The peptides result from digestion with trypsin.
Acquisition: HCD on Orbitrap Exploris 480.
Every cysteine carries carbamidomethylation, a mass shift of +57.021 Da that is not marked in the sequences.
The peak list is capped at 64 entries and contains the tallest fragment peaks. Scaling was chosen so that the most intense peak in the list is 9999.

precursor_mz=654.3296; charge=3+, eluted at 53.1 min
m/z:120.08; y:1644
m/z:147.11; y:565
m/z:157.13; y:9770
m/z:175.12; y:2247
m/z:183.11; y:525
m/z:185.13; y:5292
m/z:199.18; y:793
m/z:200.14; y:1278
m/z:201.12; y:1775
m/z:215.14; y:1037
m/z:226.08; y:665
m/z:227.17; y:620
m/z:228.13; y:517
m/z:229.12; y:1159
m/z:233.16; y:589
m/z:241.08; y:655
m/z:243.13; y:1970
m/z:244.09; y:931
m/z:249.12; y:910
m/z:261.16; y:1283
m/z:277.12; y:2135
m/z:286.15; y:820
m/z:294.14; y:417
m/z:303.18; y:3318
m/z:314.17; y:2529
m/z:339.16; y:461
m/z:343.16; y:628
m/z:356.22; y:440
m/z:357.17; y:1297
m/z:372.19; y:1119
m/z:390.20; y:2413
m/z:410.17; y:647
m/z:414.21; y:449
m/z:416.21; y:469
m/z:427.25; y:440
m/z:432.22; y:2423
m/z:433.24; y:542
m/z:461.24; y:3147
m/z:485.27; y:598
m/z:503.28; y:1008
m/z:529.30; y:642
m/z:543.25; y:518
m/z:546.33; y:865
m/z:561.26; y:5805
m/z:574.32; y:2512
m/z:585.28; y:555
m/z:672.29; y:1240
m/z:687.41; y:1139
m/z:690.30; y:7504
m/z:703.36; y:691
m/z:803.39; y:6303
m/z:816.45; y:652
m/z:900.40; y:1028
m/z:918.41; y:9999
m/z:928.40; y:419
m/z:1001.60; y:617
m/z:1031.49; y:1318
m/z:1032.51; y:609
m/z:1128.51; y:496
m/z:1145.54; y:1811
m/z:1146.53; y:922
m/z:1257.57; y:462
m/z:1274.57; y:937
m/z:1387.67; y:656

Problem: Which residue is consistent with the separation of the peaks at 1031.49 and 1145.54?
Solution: Spacing 114.05 -> asparagine (N), residue mass 114.04.

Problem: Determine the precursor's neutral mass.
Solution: In daltons, 1959.967, from (m/z − 1.00728) × 3.

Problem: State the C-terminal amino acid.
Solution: That is arginine (R).

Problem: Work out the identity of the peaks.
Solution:
mz,ion
175.12,y1
303.18,y2
432.22,y3
561.26,y4
690.30,y5
803.39,y6
918.41,y7
1031.49,y8
1145.54,y9
1274.57,y10
1387.67,y11
185.13,b2
314.17,b3
461.24,b4
574.32,b5
687.41,b6
816.45,b7
286.15,y2-NH3
414.21,y3-H2O
543.25,y4-H2O
672.29,y5-H2O
900.40,y7-H2O
1128.51,y9-NH3
157.13,a2
546.33,a5
199.18,int. LL-CO
200.14,int. NI-CO
201.12,int. ID-CO
215.14,int. IE-CO
226.08,int. EN-H2O
227.17,int. LL
228.13,int. NI
229.12,int. ID
233.16,int. FL-CO
243.13,int. IE
244.09,int. EN
249.12,int. EF-CO
261.16,int. FL
277.12,int. EF
339.16,int. LEN-H2O
343.16,int. NID
357.17,int. LEN
372.19,int. IEF-H2O
390.20,int. IEF
503.28,int. IEFL
120.08,immonium F

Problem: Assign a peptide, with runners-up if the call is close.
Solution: AIEFLLENIDLEEEQR
Estimated probability: 99%
Lower-ranked matches: none in contention

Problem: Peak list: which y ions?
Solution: y1, y2, y3, y4, y5, y6, y7, y8, y9, y10 and y11.

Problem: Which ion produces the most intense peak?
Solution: It is y7 at m/z 918.41: the last 7 residues (DLEEEQR), charge 1+.

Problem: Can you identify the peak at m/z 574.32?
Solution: The ion at m/z 574.32 is b5, corresponding to the first 5 residues (AIEFL), charge 1+.

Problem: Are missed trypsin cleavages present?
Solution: No missed cleavages.